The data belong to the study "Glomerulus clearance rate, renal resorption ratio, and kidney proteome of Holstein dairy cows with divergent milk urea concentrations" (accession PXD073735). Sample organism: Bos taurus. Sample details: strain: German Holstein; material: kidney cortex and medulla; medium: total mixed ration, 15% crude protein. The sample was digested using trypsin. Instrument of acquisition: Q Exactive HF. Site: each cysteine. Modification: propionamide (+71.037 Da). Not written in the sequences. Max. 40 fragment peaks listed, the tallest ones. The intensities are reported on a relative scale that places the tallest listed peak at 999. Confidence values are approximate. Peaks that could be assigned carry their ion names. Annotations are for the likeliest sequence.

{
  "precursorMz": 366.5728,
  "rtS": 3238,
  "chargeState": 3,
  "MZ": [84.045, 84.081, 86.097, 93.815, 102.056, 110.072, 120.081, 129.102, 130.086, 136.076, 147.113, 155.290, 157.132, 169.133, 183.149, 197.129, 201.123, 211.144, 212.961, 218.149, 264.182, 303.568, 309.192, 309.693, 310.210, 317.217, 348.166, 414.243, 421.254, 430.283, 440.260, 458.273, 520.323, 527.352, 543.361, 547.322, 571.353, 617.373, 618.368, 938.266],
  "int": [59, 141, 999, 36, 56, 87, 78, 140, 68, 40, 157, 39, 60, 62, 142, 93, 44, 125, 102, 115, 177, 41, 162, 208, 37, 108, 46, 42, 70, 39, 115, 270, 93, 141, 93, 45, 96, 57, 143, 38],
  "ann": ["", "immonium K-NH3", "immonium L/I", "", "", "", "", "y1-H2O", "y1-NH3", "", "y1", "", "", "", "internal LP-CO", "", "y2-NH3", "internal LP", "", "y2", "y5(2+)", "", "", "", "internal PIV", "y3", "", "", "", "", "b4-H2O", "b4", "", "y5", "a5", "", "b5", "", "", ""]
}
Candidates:
1. RLTSLPIVAK | very strong
Modified residues: none
Formula: C50H92N14O13
Calculated mass: 1096.6968 Da
Precursor error: -0.2 ppm
Intensity explained: 64%
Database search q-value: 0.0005
Protein match: (S)-2-hydroxy-acid oxidase (HAO1, E1BC79)
Protein's organism: Bos taurus
Observed mass: 1096.697 Da